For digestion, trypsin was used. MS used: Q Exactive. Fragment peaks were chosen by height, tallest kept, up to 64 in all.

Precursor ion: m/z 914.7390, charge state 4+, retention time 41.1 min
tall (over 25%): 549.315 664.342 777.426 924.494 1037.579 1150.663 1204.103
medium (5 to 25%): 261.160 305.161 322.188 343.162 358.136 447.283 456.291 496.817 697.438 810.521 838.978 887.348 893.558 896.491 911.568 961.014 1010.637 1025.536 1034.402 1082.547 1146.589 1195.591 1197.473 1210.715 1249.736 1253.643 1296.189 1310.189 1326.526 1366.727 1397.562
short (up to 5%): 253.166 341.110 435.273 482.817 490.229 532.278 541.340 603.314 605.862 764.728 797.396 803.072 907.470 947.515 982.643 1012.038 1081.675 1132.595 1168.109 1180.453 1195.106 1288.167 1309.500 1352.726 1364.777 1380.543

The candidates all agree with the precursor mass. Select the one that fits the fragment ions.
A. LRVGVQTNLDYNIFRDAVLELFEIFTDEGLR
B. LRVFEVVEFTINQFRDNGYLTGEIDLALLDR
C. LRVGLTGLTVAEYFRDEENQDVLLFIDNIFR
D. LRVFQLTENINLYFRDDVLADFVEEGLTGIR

Answer: C, LRVGLTGLTVAEYFRDEENQDVLLFIDNIFR.

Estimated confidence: firm
Annotation: 253.166 is b2-NH3 | 261.160 is internal-LF | 305.161 is y2-NH3 | 322.188 is y2 | 343.162 is internal-QDV | 358.136 is internal-NQD | 435.273 is y3 | 447.283 is b9-H2O^2+ | 456.291 is b9^2+ | 490.229 is internal-FIDN | 496.817 is b10-H2O^2+ | 541.340 is b11^2+ | 549.315 is y4 | 605.862 is b12^2+ | 664.342 is y5 | 697.438 is b7 | 764.728 is b20^3+ | 777.426 is y6 | 803.072 is b21^3+ | 810.521 is b8 | 838.978 is b15^2+ | 893.558 is b9-H2O | 896.491 is b16^2+ | 907.470 is y7-NH3 | 911.568 is b9 | 924.494 is y7 | 961.014 is b17^2+ | 982.643 is a10 | 1010.637 is b10 | 1025.536 is b18^2+ | 1037.579 is y8 | 1081.675 is b11 | 1146.589 is b20^2+ | 1150.663 is y9 | 1195.591 is b21-NH3^2+ | 1204.103 is b21^2+ | 1210.715 is b12 | 1249.736 is y10 | 1253.643 is b22^2+ | 1366.727 is b24^2+